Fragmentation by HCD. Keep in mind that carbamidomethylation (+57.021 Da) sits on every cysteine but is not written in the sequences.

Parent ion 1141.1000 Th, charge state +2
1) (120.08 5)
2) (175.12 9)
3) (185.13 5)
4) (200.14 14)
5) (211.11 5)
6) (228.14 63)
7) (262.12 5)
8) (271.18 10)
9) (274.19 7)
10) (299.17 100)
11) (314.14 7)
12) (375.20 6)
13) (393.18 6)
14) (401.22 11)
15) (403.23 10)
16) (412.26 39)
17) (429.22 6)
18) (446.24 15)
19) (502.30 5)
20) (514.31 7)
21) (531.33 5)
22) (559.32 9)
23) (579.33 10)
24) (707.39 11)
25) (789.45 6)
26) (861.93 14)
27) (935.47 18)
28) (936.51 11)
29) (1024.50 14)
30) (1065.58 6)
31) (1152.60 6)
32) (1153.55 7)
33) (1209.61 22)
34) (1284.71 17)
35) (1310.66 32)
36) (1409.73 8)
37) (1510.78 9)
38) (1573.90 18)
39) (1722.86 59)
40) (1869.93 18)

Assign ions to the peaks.
175.12: y1 +R
274.19: y2 +V
403.23: y3 +E
502.30: y4 +V
789.45: y7 +SSL
936.51: y8 +F
1152.60: y10 +SE
1209.61: y11 +G
1310.66: y12 +T
1409.73: y13 +V
1510.78: y14 +T
1722.86: y16 +PD
861.93: y16^2
1869.93: y17 +F
935.47: y17^2
228.14: b2 +NL
299.17: b3 +A
412.26: b4 +I
559.32: b5 +F
211.11: b2-17
200.14: a2
271.18: a3
531.33: a5
185.13: internal-LA
314.14: internal-PDT
120.08: immonium F

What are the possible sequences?
NLAIFPDTVTGSEFSSLVEVR
Probability: 0.90

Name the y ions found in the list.
y1, y2, y3, y4, y7, y8, y10, y11, y12, y13, y14, y16 and y17.

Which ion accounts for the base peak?
The m/z 299.17 peak is b3, meaning the first 3 residues (NLA), charge 1+.

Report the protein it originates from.
Ephrin type-A receptor 7 (EPHA7, Q15375), residues 211 to 231.

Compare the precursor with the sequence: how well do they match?
Error in ppm: +9.5 (calculated m/z 1141.0892).